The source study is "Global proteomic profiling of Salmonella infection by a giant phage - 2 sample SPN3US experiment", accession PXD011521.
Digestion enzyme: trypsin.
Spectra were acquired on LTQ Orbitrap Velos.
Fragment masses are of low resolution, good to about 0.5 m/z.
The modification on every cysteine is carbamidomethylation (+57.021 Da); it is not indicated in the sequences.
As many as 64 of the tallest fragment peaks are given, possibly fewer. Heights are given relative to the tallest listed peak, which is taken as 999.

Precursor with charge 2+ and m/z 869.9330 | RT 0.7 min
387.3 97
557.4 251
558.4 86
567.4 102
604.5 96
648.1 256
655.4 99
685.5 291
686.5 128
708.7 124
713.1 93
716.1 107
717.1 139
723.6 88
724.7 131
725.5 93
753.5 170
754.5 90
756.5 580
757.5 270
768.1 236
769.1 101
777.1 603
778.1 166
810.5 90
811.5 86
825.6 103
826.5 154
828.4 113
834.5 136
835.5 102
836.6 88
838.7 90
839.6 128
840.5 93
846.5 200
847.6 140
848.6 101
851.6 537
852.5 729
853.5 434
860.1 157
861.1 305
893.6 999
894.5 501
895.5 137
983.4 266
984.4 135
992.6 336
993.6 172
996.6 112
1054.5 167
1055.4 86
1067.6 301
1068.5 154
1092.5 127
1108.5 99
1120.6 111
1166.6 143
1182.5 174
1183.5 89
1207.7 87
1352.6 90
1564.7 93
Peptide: ADEESSQVHAQGLVIR - high, 99%
Elemental formula: C72H119N23O27; Monoisotopic mass: 1737.8646 Da; Precursor error: -7.5 ppm; Bonds covered: 12 of 15; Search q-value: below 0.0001
Fragment ions:
387.3 y3 +VIR
557.4 y5 +GL
685.5 y6 +Q
756.5 y7 +A
893.6 y8 +H
992.6 y9 +V
1120.6 y10 +Q
1207.7 y11 +S
604.5 y11++
648.1 y12++ +S
777.1 y14++ +EE
834.5 y15++ +D
846.5 b8
983.4 b9 +H
1054.5 b10 +A
1182.5 b11 +Q
1352.6 b13 +GL
1564.7 b15 +VI
828.4 b8-H2O
861.1 precursor-H2O++
558.4 y5 13C
686.5 y6 13C
757.5 y7 13C
847.6 b8 13C
894.5 y8 13C
984.4 b9 13C
993.6 y9 13C
1055.4 b10 13C
1183.5 b11 13C